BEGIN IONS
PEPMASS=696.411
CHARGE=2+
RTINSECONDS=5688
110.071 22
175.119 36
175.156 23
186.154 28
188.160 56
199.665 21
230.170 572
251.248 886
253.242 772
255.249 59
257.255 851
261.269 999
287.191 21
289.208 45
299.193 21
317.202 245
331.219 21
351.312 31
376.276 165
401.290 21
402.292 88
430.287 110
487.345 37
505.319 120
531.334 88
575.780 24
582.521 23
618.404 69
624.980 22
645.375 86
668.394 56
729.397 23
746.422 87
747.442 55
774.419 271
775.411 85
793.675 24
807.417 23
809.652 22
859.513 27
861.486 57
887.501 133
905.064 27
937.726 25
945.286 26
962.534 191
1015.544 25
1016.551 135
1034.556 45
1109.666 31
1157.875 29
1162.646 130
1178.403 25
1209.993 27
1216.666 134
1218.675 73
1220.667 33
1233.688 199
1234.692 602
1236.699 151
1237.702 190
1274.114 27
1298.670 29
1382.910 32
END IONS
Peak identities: 376.276 y1+ +K(+229.16); 505.319 y2+ +E; 618.404 y3+ +I; 747.442 y4+ +E; 861.486 y5+ +N; 962.534 y6+ +T; 317.202 b1+ +(+229.16)-S; 430.287 b2+ +I; 531.334 b3+ +T; 645.375 b4+ +N; 774.419 b5+ +E; 887.501 b6+ +I; 1016.551 b7+ +E; 289.208 a1+; 402.292 a2+; 746.422 a5+; 859.513 a6+; 230.170 cleaved tag
Top candidate: (+229.16)-SITNEIEK(+229.16) (prob. 99%)
PTMs: a TMT 6/10/11-plex tag on the N-terminus and a TMT 6/10/11-plex tag on K8
Formula: C55[13C]8H108N12[15N]2O20
Share of listed intensity explained: 30%
Backbone bonds with an ion: 7 of 7
Taxon: Mytilus galloprovincialis
Order taken from the database: none

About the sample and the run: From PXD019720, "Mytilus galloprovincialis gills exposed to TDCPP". Species: Mytilus galloprovincialis. Mediterranean mussels were exposed for 7 and 28 days to seawater (control), an acetone solvent control, or 10 µg/L of the flame retardant TDCPP, and their gill proteomes were compared. Gill protein pools from the six treatments were labelled with TMT 6-plex, with one pool per treatment in each of three multiplexed experiments. Each experiment was split into eight high-pH reversed-phase fractions. Sample conditions: run type: fraction series; material: gills; mixed conditions: control, solvent control (acetone) and TDCPP 10 µg/L at 7 and 28 days; extract: high pH reversed-phase peptide fraction; fraction: fraction 3. Digested with trypsin. MS/MS acquired on LTQ Orbitrap Elite.